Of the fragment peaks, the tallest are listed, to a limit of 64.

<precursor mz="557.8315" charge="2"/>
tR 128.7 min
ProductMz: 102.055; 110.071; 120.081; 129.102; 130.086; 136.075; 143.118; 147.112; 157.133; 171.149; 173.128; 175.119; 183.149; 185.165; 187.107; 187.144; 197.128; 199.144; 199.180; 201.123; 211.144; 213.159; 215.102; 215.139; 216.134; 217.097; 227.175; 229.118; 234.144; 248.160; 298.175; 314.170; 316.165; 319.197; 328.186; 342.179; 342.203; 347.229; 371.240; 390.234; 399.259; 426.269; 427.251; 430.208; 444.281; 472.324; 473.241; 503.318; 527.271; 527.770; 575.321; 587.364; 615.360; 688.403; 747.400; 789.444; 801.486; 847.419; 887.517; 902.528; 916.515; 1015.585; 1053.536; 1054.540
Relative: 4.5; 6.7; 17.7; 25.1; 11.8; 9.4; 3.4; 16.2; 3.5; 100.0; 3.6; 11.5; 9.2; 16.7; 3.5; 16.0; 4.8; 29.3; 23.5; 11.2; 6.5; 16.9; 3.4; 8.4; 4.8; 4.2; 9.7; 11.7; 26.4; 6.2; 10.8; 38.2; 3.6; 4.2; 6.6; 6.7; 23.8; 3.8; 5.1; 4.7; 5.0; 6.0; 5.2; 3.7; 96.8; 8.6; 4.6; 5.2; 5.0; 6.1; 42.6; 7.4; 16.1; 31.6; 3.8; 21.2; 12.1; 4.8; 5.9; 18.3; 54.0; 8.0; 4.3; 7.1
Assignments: y1-H2O = 129.102 | y1-NH3 = 130.086 | y1 = 147.112 | a2 = 171.149 | int(IS-CO) = 173.128 | int(PI-CO) = 183.149 | int(VD-CO) = 187.107 | b2 = 199.144 | int(LI-CO) = 199.180 | int(IS) = 201.123 | int(PI) = 211.144 | int(VD) = 215.102 | y2-H2O = 216.134 | int(LI) = 227.175 | int(DL) = 229.118 | y2 = 234.144 | int(PIS) = 298.175 | b3 = 314.170 | int(VDL) = 328.186 | int(DLI) = 342.203 | y3 = 347.229 | a4 = 399.259 | y4-H2O = 426.269 | b4 = 427.251 | y4 = 444.281 | int(DLIM) = 473.241 | y5 = 575.321 | y6 = 688.403 | y7 = 801.486 | y8 = 916.515 | y9 = 1015.585
What it could be:
1. VVDLIMPISK (prob. 0.99)
Modifications: none; Formula: C51H91N11O14S; Calculated monoisotopic mass: 1113.6468 Da; Mass error: +1.5 ppm; Explained intensity: 70%; Backbone bonds with an ion: 9 of 9; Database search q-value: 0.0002; Residues the ladder does not order: none

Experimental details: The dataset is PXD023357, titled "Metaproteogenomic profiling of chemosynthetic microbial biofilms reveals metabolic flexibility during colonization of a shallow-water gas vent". Conditions of this sample: organism: microbial mat metagenome (Epsilon- and Gammaproteobacteria); material: filamentous microbial biofilm; setting: shallow-water marine gas vent, about 3 m depth; extract: total protein, Laemmli buffer and urea, in-gel trypsin digest; method: label-free nanoLC-MS/MS, C18, Q Exactive HF, data-dependent acquisition. Protease used: trypsin.